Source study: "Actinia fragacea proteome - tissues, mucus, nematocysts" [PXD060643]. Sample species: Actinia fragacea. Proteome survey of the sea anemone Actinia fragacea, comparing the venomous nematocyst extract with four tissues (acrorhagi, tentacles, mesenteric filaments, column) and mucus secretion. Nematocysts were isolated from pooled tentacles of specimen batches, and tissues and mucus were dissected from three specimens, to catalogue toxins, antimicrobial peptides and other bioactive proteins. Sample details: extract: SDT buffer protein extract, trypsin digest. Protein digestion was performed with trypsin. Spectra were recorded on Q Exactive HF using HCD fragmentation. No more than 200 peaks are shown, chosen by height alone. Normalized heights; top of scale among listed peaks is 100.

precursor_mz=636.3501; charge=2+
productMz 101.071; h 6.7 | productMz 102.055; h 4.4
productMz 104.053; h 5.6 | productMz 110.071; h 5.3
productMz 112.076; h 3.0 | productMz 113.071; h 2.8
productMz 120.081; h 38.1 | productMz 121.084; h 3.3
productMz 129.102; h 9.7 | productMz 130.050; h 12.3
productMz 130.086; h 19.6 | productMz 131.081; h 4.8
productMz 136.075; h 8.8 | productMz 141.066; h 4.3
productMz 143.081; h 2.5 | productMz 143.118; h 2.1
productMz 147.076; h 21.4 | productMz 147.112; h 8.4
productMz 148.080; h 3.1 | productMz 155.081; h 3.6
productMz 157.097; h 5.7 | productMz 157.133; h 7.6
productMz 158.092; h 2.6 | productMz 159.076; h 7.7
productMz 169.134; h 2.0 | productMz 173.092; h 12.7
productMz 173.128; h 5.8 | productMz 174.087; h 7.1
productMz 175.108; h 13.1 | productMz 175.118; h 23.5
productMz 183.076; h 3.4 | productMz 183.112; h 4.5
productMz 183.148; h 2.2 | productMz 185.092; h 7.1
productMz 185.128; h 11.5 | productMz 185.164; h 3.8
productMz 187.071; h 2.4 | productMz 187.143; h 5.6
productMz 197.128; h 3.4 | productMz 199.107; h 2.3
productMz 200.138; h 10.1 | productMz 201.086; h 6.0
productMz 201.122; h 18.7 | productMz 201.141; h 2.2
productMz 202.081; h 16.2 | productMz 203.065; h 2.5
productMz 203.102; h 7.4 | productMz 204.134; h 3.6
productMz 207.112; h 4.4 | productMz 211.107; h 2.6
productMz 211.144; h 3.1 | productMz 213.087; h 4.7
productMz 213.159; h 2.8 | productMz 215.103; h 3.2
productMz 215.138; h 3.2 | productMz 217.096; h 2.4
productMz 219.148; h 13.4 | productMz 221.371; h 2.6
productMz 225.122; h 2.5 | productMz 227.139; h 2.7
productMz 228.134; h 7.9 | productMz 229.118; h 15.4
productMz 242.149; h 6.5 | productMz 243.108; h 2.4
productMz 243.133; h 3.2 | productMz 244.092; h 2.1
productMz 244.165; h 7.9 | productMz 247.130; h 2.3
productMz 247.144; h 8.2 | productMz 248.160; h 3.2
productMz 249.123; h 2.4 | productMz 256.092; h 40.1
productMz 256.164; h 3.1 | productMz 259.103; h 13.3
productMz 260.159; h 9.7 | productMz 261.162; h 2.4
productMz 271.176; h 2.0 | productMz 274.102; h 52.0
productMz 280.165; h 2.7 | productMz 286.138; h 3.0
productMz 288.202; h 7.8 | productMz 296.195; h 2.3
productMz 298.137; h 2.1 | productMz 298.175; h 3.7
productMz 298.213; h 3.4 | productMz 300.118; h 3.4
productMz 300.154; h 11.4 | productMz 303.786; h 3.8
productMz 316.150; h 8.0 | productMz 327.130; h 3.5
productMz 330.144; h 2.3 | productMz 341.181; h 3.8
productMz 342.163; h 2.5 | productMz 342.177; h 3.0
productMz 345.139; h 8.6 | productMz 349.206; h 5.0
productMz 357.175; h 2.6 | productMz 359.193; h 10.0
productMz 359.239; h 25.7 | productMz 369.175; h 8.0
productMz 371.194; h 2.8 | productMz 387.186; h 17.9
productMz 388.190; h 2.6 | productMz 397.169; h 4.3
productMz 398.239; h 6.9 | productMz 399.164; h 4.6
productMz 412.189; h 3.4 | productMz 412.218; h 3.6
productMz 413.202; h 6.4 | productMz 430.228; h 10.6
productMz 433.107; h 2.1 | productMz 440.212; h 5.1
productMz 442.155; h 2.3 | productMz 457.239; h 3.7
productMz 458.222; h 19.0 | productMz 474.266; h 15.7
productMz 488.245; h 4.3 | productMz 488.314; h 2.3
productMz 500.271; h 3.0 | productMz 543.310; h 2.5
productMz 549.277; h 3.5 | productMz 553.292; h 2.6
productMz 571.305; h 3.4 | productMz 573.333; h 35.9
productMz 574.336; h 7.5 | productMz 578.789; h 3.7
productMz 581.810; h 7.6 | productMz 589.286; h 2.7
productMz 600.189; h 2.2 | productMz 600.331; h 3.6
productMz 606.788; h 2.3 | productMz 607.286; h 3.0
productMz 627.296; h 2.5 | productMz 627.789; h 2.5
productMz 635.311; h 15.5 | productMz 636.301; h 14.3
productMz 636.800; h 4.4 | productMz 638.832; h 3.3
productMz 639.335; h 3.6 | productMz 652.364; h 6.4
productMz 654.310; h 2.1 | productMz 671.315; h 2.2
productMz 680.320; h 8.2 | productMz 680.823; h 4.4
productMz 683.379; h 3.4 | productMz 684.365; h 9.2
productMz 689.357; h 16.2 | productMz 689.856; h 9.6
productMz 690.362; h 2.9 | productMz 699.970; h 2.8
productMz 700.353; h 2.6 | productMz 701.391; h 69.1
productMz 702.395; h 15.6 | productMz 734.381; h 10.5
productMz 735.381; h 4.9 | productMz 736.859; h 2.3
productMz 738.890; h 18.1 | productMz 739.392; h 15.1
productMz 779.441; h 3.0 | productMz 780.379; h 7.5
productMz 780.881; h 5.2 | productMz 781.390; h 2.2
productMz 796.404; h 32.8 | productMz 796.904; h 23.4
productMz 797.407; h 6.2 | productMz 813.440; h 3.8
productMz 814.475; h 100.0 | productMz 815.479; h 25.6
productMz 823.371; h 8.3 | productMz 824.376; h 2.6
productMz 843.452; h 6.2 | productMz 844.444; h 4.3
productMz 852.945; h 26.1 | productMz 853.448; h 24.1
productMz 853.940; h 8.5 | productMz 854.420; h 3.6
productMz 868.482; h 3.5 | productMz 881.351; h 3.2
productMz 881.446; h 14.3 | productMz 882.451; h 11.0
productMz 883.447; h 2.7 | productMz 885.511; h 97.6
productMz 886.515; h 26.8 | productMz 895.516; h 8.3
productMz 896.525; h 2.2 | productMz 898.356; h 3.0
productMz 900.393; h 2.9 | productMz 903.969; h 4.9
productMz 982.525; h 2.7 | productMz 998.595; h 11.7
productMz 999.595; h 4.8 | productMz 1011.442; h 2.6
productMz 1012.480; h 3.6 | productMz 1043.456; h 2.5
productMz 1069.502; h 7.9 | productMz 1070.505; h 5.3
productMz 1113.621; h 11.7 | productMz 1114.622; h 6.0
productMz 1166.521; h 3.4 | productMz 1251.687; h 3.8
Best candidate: ASDLALQVDALR - 99%
Chemical formula: C54H94N16O19 | Monoisotopic mass: 1270.6881 Da | Error: -1.9 ppm | Share of listed intensity explained: 48% | Bond coverage: 10 of 11 | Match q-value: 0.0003 | Protein match: Major antigen-like (LOC116302485, A0A6P8ILG1) | Peptide ends: one end was not made by the enzyme
Annotation: 175.118 (y1); 288.202 (y2); 359.239 (y3); 474.266 (y4); 573.333 (y5); 701.391 (y6); 814.475 (y7); 885.511 (y8); 998.595 (y9); 1113.621 (y10); 159.076 (b2); 274.102 (b3); 387.186 (b4); 458.222 (b5); 571.305 (b6); 158.092 (y1-NH3); 271.176 (y2-NH3); 457.239 (y4-NH3); 683.379 (y6-H2O); 684.365 (y6-NH3); 868.482 (y8-NH3); 141.066 (b2-H2O); 256.092 (b3-H2O); 369.175 (b4-H2O); 440.212 (b5-H2O); 553.292 (b6-H2O); 131.081 (a2); 359.193 (a4); 430.228 (a5); 543.310 (a6); 157.133 (LA-CO internal); 185.128 (LA internal); 187.071 (DA internal); 200.138 (QV-CO internal); 201.122 (DL-CO internal); 203.065 (SD internal); 215.103 (VD internal); 228.134 (QV internal); 229.118 (DL internal); 242.149 (LQ internal); 286.138 (VDA internal); 298.137 (SDL-H2O internal); 298.213 (LAL internal); 300.154 (DLA internal); 316.150 (SDL internal); 101.071 (imm(Q)); 201.141 (QV-CO internal iso1); 388.190 (b4 iso1); 574.336 (y5 iso1); 702.395 (y6 iso1); 815.479 (y7 iso1); 886.515 (y8 iso1); 999.595 (y9 iso1); 1114.622 (y10 iso1)